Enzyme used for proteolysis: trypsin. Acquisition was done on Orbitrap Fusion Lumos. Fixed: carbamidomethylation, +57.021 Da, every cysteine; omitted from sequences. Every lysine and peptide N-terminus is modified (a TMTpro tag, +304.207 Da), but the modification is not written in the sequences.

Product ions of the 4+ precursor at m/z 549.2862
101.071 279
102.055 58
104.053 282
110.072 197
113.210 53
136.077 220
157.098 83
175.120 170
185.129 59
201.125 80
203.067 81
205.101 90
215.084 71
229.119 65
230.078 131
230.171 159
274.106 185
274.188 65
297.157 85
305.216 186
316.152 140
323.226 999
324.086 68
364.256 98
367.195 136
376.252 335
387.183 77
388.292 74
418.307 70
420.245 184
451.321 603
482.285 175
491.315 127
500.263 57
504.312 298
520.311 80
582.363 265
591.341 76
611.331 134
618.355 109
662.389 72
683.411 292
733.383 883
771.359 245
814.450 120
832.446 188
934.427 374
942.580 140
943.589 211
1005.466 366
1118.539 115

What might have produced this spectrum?
  VSQAASDLLAYCEAHVR, strong, 90%

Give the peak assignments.
101.071 [imm Q], 102.055 [imm E], 110.072 [imm H], 136.077 [imm Y], 175.120 [y1], 274.106 [int ASD], 274.188 [y2], 297.157 [y5-H2O++], 305.216 [intact tag], 316.152 [int SDL], 482.285 [y4], 491.315 [b2], 611.331 [y5], 771.359 [y6], 934.427 [y7], 1005.466 [y8], 1118.539 [y9]
Probable second peptide in the scan: AQNDVMTMK [z=3] - 451.321 [y1], 504.312 [b2], 582.363 [y2], 618.355 [b3], 683.411 [y3], 733.383 [b4], 814.450 [y4], 832.446 [b5]